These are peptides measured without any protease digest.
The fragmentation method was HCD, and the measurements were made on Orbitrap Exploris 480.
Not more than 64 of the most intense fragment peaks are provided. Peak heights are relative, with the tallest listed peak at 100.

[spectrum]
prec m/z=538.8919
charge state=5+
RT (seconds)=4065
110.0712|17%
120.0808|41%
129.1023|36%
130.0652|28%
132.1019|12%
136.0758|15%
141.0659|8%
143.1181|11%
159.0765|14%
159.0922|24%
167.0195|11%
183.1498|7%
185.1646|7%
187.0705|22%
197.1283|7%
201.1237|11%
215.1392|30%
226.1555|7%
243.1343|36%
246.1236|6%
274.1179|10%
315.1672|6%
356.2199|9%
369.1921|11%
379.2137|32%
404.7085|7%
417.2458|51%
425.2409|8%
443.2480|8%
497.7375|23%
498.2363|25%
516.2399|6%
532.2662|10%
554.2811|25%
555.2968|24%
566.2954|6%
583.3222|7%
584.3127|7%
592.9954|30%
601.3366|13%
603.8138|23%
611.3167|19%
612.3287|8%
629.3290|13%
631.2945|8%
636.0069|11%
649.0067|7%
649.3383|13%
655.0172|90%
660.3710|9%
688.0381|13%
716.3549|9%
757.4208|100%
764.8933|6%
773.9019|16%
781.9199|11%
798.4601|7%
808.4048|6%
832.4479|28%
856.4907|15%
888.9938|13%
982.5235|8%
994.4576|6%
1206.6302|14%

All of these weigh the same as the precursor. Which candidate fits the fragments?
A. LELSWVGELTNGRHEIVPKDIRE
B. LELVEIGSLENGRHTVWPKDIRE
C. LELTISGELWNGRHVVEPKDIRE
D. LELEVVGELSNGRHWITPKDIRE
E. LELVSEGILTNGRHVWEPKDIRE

A, that is, LELSWVGELTNGRHEIVPKDIRE.

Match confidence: 99%
Labelled peaks: immonium H at 110.0712; int(GE-CO) at 159.0765; immonium W at 159.0922; int(GE) at 187.0705; int(VP) at 197.1283; int(LS) at 201.1237; a2 at 215.1392; int(PK) at 226.1555; b2 at 243.1343; int(SW-CO) at 246.1236; int(SW) at 274.1179; b3 at 356.2199; y6^2+ at 379.2137; y3 at 417.2458; b4-H2O at 425.2409; b4 at 443.2480; y4 at 532.2662; y14^3+ at 555.2968; y15^3+ at 592.9954; a5 at 601.3366; b5-H2O at 611.3167; b16^3+ at 612.3287; b5 at 629.3290; y16^3+ at 636.0069; y17^3+ at 655.0172; y5 at 660.3710; y18^3+ at 688.0381; y6 at 757.4208; y13^2+ at 781.9199; y14^2+ at 832.4479; y7 at 856.4907; y15^2+ at 888.9938